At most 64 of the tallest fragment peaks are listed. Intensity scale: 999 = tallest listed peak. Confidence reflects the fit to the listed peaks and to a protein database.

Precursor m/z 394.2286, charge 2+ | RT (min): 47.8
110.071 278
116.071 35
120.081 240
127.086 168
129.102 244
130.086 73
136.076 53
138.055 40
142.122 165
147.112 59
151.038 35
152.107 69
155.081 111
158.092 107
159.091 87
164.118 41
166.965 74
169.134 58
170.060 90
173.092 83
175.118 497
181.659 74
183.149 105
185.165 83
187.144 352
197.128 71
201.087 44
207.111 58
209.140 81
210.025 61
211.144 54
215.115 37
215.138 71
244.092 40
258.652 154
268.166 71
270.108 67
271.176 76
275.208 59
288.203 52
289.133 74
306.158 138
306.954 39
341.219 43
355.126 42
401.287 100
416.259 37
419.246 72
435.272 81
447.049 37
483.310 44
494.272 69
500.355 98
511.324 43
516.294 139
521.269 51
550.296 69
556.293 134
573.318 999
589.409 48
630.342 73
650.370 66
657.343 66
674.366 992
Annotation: y1 at 175.12; y2 at 306.16; y3 at 419.25; y4 at 516.29; y4^2+ at 258.65; y5 at 573.32; y6 at 674.37; b2 at 215.14; y1-NH3 at 158.09; y2-NH3 at 289.13; y5-NH3 at 556.29; y6-NH3 at 657.34; b2-H2O at 197.13; a2 at 187.14; internal GP-CO at 127.09; internal GP at 155.08; internal PI-CO at 183.15; internal PI at 211.14; internal GPI at 268.17
Best match: ITGPIMR (almost certain, 99%)
Mods: none; Molecular formula: C34H62N10O9S; Precursor error: +0.6 ppm; Explained intensity: 56%; Bond coverage: 6 of 6; Taxon: Mycobacterium tuberculosis; Precursor neutral mass: 786.443 Da

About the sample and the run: Source species: Mycobacterium tuberculosis H37Rv. Proteolysis was carried out with trypsin. The instrument used was Orbitrap Eclipse.